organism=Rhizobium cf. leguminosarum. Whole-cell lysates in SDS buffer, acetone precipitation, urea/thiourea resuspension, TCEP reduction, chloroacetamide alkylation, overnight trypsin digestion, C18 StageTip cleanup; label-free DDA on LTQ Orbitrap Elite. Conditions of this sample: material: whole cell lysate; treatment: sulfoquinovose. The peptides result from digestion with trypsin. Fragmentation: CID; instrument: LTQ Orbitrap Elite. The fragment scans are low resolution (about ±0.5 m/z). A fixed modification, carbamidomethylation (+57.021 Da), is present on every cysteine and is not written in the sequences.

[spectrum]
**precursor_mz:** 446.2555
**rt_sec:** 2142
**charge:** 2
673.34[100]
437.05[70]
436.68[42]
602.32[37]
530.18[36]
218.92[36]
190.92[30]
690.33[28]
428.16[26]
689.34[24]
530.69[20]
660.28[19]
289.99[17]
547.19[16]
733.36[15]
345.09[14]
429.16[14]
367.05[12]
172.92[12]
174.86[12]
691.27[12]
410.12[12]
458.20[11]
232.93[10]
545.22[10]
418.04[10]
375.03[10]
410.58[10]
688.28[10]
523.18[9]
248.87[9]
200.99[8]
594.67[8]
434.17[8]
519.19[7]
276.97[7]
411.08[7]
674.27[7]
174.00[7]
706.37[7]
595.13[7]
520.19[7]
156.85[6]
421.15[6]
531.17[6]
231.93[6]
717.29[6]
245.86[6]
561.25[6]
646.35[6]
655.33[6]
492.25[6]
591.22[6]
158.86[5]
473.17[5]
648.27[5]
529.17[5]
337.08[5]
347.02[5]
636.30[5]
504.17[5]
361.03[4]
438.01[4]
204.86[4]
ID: AFAGSLVAR
Confidence: firm
Alternatives: none
Modified residues: none; Molecular formula: C40H66N12O11; Calculated monoisotopic mass: 890.4974 Da; Measured neutral mass: 890.496 Da
Ions assigned: y3 (345.09), y4 (458.20), y5 (545.22), y6 (602.32), y7 (673.34), y7++ (337.08), y8++ (410.58), b2 (218.92), b3 (289.99), b4 (347.02), b5 (434.17), b6 (547.19), b7 (646.35), b8 (717.29), y7-H2O (655.33), b2-H2O (200.99), b6-H2O (529.17), a2 (190.92), a6 (519.19), a8 (689.34), precursor-H2O++ (437.05), y7 13C (674.27)